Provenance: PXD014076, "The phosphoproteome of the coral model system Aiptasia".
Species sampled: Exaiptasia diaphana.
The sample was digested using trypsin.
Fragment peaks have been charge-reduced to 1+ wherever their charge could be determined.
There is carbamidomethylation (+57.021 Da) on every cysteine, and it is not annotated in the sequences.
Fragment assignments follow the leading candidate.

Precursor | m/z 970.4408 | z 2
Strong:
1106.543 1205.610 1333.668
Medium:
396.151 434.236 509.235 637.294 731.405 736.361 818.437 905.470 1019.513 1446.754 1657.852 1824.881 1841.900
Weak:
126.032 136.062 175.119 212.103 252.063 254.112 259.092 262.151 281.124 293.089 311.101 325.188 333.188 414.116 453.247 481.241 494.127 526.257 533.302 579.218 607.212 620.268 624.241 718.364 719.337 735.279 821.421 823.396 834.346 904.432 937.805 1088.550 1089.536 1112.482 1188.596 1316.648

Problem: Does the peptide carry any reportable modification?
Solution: Yes, the peptide bears phosphorylation on S2.

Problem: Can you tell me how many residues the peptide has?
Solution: 18 residues in total.

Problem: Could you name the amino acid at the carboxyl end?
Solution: Arginine (R)

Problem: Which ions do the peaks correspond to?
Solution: 175.119 y1, 212.103 int. PN, 262.151 y2, 325.188 int. PNL, 333.188 y3, 396.151 b4-H3PO4, 434.236 y4, 453.247 int. PNLQ, 494.127 b4, 509.235 b5-H3PO4, 533.302 y5, 579.218 a5, 607.212 b5, 637.294 b6-H3PO4, 731.405 y7, 736.361 b7-H3PO4, 818.437 y8, 823.396 b8-H3PO4, 834.346 b7, 905.470 y9, 1019.513 y10, 1106.543 y11, 1188.596 y12-NH3, 1205.610 y12, 1316.648 y13-NH3, 1333.668 y13, 1446.754 y14, 1657.852 y16

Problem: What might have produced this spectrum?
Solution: DS[+79.9663]PNLQVSNSSPTVTASR (99%)